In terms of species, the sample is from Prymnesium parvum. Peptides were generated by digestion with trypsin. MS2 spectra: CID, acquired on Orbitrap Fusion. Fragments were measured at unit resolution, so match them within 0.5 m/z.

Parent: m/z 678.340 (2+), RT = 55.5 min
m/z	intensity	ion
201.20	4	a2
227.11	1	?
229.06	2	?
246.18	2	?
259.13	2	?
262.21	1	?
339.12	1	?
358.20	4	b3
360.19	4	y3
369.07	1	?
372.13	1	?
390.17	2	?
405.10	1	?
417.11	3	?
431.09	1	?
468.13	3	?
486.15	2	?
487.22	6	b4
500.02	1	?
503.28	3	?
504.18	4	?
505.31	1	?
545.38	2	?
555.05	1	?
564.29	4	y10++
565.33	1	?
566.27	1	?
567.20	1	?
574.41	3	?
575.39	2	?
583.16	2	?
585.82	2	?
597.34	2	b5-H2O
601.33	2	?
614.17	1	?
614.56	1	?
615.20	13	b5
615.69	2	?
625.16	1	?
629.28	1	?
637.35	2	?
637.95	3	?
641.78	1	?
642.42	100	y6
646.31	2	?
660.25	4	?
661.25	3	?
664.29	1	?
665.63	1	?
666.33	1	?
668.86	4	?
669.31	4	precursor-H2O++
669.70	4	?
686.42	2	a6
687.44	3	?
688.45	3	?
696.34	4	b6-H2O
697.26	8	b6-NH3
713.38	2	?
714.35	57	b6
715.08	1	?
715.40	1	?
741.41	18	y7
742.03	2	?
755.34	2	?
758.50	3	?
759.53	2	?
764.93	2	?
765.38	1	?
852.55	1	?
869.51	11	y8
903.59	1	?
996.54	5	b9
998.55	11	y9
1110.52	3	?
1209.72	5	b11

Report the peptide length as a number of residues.
Residue count: 12.

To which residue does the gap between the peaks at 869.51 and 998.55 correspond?
Gap 129.04: glutamate (E), residue mass 129.04.

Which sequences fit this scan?
DLEEQVPNANVK
How sure: near certain
Other contenders: none

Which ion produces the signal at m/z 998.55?
What appears at m/z 998.55 is y9, namely the last 9 residues (EQVPNANVK), charge 1+.

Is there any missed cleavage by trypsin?
Zero missed sites.